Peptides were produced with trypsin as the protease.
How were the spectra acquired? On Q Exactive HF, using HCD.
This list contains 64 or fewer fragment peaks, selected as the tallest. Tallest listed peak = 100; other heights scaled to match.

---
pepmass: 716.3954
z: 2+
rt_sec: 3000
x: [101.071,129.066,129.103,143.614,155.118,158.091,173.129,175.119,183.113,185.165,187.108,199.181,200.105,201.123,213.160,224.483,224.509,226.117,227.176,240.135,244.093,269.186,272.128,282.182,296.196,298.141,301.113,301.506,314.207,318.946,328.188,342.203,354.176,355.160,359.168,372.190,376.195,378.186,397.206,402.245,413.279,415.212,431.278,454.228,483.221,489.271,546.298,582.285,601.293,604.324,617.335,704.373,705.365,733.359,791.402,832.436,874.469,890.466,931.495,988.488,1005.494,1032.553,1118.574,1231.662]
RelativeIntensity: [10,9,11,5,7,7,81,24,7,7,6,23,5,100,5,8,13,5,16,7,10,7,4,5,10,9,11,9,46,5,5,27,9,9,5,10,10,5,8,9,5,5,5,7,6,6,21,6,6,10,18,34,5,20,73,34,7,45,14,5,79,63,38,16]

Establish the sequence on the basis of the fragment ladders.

Charge 2+ and m/z 716.3954 put the neutral mass of the precursor at 1430.776 Da.

y fragments, read from the C-terminus, starting with one water and one proton (19.018):
y1 175.119: +156.101 = R
y3 376.195: +201.076 = possibly N + S
y4 489.271: +113.076 = L/I
y5 546.298: +57.027 = G
y6 617.335: +71.037 = A
y7 704.373: +87.038 = S
y8 791.402: +87.029 = S
y9 890.466: +99.064 = V
y10 1005.494: +115.028 = D
y11 1118.574: +113.080 = L/I
y12 1231.662: +113.088 = L/I
MH+ minus the last y ion: 200.12 = possibly L/I + S, or T + V

From the N-terminus, the b series, with one proton (1.007) as its origin:
b2 201.123: +200.116 = possibly L/I + S, or T + V
b3 314.207: +113.084 = L/I

These singly charged ions give only part of the sequence: (200.116 Da)LLDVSSAGL(201.076 Da)R. L = Leu or Ile.

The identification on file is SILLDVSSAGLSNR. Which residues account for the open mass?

200.116 = SI (calculated 200.116)
201.076 = SN (calculated 201.075)
The whole peptide comes to 1430.773 Da, against 1430.776 measured.

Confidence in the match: near certain, 99%
Assigned peaks: y1+ = 175.12, y3+ = 376.20, y4+ = 489.27, y5+ = 546.30, y6+ = 617.34, y7+ = 704.37, y8+ = 791.40, y9+ = 890.47, y10+ = 1005.49, y11+ = 1118.57, y12+ = 1231.66, b2+ = 201.12, b3+ = 314.21, y1-NH3+ = 158.09, y3-NH3+ = 359.17, b2-H2O+ = 183.11, b3-H2O+ = 296.20, a2+ = 173.13, int(AG-CO) = 101.07, int(AG) = 129.07, int(VS) = 187.11, int(IL-CO) = 199.18, int(IL) = 227.18, int(LDV) = 328.19, int(LLD) = 342.20, int(GLSN) = 372.19